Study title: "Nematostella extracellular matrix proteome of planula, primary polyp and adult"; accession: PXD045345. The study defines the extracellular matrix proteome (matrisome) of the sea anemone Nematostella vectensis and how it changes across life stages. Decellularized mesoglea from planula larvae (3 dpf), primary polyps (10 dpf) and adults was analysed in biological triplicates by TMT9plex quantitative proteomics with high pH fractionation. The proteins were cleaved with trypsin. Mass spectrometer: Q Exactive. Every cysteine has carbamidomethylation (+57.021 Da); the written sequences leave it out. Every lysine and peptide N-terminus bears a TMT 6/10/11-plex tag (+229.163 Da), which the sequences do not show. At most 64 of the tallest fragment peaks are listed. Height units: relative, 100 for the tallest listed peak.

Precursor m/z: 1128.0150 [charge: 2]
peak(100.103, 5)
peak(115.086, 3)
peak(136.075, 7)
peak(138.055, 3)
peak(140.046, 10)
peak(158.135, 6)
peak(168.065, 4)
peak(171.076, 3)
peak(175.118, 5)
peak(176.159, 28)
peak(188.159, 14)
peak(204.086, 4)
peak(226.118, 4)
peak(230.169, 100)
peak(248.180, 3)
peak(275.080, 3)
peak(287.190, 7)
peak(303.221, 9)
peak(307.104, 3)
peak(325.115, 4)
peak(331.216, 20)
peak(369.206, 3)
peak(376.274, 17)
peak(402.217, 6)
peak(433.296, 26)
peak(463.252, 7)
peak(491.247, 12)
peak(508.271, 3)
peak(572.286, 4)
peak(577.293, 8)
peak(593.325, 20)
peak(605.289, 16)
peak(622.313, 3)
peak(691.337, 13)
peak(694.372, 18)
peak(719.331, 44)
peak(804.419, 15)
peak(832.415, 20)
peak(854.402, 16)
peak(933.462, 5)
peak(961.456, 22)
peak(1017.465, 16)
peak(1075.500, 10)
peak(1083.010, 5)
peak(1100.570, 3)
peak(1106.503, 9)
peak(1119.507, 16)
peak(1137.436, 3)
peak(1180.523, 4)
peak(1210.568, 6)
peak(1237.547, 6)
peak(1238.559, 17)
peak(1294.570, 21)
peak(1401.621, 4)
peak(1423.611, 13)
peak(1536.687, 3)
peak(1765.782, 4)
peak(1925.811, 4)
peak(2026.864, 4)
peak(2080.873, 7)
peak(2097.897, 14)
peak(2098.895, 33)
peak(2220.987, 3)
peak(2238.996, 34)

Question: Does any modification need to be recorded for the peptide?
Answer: Negative.

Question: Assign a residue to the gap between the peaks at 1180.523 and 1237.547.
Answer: That is a gap of 57.024, so it matches glycine (G) (residue mass 57.021).

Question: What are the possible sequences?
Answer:
* TCNNIEGGYYCTCGK: high, 99%

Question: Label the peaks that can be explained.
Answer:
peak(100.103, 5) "?"
peak(115.086, 3) "?"
peak(136.075, 7) "Imm-Y"
peak(138.055, 3) "?"
peak(140.046, 10) "?"
peak(158.135, 6) "?"
peak(168.065, 4) "?"
peak(171.076, 3) "?"
peak(175.118, 5) "?"
peak(176.159, 28) "?"
peak(188.159, 14) "?"
peak(204.086, 4) "?"
peak(226.118, 4) "?"
peak(230.169, 100) "cleaved tag"
peak(248.180, 3) "?"
peak(275.080, 3) "int(CN)"
peak(287.190, 7) "?"
peak(303.221, 9) "a1"
peak(307.104, 3) "?"
peak(325.115, 4) "?"
peak(331.216, 20) "b1"
peak(369.206, 3) "?"
peak(376.274, 17) "y1"
peak(402.217, 6) "?"
peak(433.296, 26) "y2"
peak(463.252, 7) "a2"
peak(491.247, 12) "b2"
peak(508.271, 3) "?"
peak(572.286, 4) "?"
peak(577.293, 8) "a3"
peak(593.325, 20) "y3"
peak(605.289, 16) "b3"
peak(622.313, 3) "?"
peak(691.337, 13) "a4"
peak(694.372, 18) "y4"
peak(719.331, 44) "b4"
peak(804.419, 15) "a5"
peak(832.415, 20) "b5"
peak(854.402, 16) "y5"
peak(933.462, 5) "a6"
peak(961.456, 22) "b6"
peak(1017.465, 16) "y6"
peak(1075.500, 10) "b8"
peak(1083.010, 5) "?"
peak(1100.570, 3) "?"
peak(1106.503, 9) "?"
peak(1119.507, 16) "p-NH3^2+"
peak(1137.436, 3) "?"
peak(1180.523, 4) "y7"
peak(1210.568, 6) "a9"
peak(1237.547, 6) "y8"
peak(1238.559, 17) "b9"
peak(1294.570, 21) "y9"
peak(1401.621, 4) "b10"
peak(1423.611, 13) "y10"
peak(1536.687, 3) "y11"
peak(1765.782, 4) "?"
peak(1925.811, 4) "?"
peak(2026.864, 4) "?"
peak(2080.873, 7) "?"
peak(2097.897, 14) "?"
peak(2098.895, 33) "?"
peak(2220.987, 3) "?"
peak(2238.996, 34) "?"

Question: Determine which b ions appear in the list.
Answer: b1, b2, b3, b4, b5, b6, b8, b9 and b10.

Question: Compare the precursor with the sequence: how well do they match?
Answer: Theory gives m/z 1128.0184; the error is then -3.0 ppm.

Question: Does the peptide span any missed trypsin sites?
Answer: No, none.

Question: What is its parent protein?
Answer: EGF-like domain-containing protein (NEMVEDRAFT_v1g22881, A7SBY9), residues 143 to 157.